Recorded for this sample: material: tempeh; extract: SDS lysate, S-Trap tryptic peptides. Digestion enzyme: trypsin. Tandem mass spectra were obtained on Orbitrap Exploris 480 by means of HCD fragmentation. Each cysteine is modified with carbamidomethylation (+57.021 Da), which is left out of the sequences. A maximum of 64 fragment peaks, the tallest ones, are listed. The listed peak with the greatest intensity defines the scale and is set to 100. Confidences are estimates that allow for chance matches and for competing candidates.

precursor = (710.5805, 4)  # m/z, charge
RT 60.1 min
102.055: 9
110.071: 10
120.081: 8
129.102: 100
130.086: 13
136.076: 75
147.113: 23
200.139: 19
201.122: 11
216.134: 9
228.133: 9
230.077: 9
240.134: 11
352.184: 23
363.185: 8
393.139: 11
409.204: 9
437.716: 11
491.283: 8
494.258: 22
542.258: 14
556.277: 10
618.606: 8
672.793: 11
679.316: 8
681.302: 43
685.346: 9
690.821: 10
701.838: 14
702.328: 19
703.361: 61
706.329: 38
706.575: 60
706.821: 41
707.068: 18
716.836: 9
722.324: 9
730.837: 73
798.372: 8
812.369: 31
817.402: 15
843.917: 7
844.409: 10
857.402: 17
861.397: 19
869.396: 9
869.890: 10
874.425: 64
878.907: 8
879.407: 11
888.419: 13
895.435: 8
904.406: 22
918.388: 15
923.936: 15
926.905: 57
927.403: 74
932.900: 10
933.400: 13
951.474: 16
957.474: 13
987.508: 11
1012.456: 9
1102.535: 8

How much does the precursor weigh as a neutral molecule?
Neutral mass = 4 × (m/z − 1.00728) = 2838.293 Da.

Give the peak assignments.
147.11 y1, 363.19 y3, 491.28 y4, 703.36 y6, 352.18 y6²⁺, 817.40 y7, 409.20 y7²⁺, 874.43 y8, 437.72 y8²⁺, 987.51 y9, 494.26 y9²⁺, 1102.54 y10, 878.91 y15²⁺, 861.40 y21³⁺, 904.41 y22³⁺, 542.26 b8²⁺, 681.30 b10²⁺, 730.84 b11²⁺, 812.37 b12²⁺, 869.40 b13²⁺, 926.91 b14²⁺, 129.10 y1-H2O, 130.09 y1-NH3, 685.35 y6-H2O, 857.40 y8-NH3, 869.89 y15-H2O²⁺, 927.40 y16-H2O²⁺, 240.13 b2-H2O, 672.79 b10-NH3²⁺, 722.32 b11-NH3²⁺, 918.39 b14-NH3²⁺, 706.33 parent-NH3⁴⁺, 216.13 internal-KS, 230.08 internal-ND, 393.14 internal-YND, 102.06 immonium E, 136.08 immonium Y, 706.58 parent-NH3⁴⁺ iso1, 706.82 parent-NH3⁴⁺ iso2, 707.07 parent-NH3⁴⁺ iso3, 879.41 y15²⁺ iso1

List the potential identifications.
KEYDRIYDYDVYNDLGNPDKSEK
Chance of being right: 0.99